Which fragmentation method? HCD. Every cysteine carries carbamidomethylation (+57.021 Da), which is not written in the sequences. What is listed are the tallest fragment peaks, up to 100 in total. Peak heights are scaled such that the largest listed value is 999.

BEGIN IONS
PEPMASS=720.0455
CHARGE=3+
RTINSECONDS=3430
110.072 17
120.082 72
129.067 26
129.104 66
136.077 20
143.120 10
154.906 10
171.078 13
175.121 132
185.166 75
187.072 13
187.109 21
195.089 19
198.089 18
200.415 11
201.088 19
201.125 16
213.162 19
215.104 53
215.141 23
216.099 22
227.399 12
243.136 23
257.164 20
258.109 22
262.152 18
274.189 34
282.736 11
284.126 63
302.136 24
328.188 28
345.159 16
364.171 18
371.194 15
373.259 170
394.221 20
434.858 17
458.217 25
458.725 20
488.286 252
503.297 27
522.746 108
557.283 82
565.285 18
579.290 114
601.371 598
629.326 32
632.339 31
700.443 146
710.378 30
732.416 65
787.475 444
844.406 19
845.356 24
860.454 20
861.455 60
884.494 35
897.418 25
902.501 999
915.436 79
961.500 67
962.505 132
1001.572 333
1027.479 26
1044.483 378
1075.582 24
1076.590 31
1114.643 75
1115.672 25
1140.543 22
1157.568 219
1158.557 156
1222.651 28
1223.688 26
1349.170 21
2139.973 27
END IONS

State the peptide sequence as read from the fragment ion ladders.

With m/z 720.0455 and charge 3+, the precursor has a neutral mass of 2157.115 Da.

From the C-terminus, the y series, with water plus one proton (19.018) as its origin:
y1 175.121: +156.103 = R
y2 274.189: +99.068 = V
y3 373.259: +99.070 = V
y4 488.286: +115.027 = D
y5 601.371: +113.085 = L/I
y6 700.443: +99.072 = V
y7 787.475: +87.032 = S
y8 902.501: +115.026 = D
y9 1001.572: +99.071 = V
y10 1114.643: +113.071 = L/I
MH+ exceeds the last y ion by 1043.48, corresponding to a stretch of undetermined residues

The b ladder begins at 1.007 (a proton) and is read from the N-terminus:
b 257.164: +256.157 = possibly K + Q (order not shown)
b 394.221: +137.057 = H
b 557.283: +163.062 = Y
b 844.406: +287.123 = possibly M + R, or T + W (order not shown)
b 915.436: +71.030 = A
b 1044.483: +129.047 = E
b 1157.568: +113.085 = L/I

Reading, N- to C-terminus: <gap 256.157>HY<gap 287.123>AELVDSVLDVVR (unresolved stretches are given as masses). Each L may be isoleucine.

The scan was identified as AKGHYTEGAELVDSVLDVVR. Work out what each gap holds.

Gap 256.157 -> AKG (256.154)
Gap 287.123 -> TEG (287.112)
The whole peptide comes to 2157.107 Da, against 2157.115 measured.

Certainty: 0.99
Matched peaks:
mz,ion
110.07,imm. H
129.07,int. GA
136.08,imm. Y
175.12,y1
185.17,int. LV-CO
187.07,int. EG
187.11,int. SV
195.09,int. GH
201.09,int. AE
213.16,int. LV
215.10,int. VD
215.14,int. EL-CO
243.14,int. EL
257.16,b3
258.11,int. EGA
274.19,y2
284.13,int. VDS-H2O
302.14,int. VDS
328.19,int. LVD
371.19,int. GAEL
373.26,y3
394.22,b4
458.22,b9++
488.29,y4
522.75,b10++
557.28,b5
579.29,b11++
601.37,y5
700.44,y6
787.48,y7
844.41,b8
884.49,y8-H2O
897.42,b9-H2O
902.50,y8
915.44,b9
1001.57,y9
1044.48,b10
1114.64,y10
1140.54,b11-NH3
1157.57,b11